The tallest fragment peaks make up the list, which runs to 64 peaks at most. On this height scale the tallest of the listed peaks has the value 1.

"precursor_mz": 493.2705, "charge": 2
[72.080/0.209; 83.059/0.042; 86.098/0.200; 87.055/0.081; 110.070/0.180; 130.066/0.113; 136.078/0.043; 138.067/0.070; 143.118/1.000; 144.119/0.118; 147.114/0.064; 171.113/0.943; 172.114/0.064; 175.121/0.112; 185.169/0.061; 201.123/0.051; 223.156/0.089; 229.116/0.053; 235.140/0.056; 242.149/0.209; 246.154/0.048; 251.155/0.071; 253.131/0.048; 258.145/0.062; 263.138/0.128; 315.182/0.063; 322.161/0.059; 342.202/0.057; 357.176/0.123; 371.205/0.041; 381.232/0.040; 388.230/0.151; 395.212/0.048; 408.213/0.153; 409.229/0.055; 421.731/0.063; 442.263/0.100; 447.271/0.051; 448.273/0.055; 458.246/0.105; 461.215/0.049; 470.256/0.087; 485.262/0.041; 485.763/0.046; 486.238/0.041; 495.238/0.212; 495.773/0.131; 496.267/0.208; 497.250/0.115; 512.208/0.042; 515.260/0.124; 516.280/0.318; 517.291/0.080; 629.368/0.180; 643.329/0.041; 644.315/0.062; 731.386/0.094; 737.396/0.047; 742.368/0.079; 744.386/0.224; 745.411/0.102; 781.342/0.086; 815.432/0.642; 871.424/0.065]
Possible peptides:
  VAADLQNVR (0.75)
  AVADLQNVR (0.05)
  none of these (0.20)
Different peptides fit this precursor.
Neutral mass: 984.526 Da
Labelled peaks under the best match: immonium V 72.080, immonium L/I 86.098, immonium N 87.055, a2 143.118, a2 iso1 144.119, b2 171.113, b2 iso1 172.114, y1 175.121, internal DL-CO 201.123, internal DL 229.116, b3 242.149, b4 357.176, y3-NH3 371.205, y3 388.230, a5 442.263, b5 470.256, y4 516.280, y5 629.368, y6 744.386, y7 815.432

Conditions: Organism of origin: Pseudomonas putida KT2440. Experimental condition: strain: KT2440; material: cell pellet; time: 10 hours. Enzyme used for proteolysis: trypsin. Analysis was carried out on 6550 iFunnel Q-TOF LC/MS.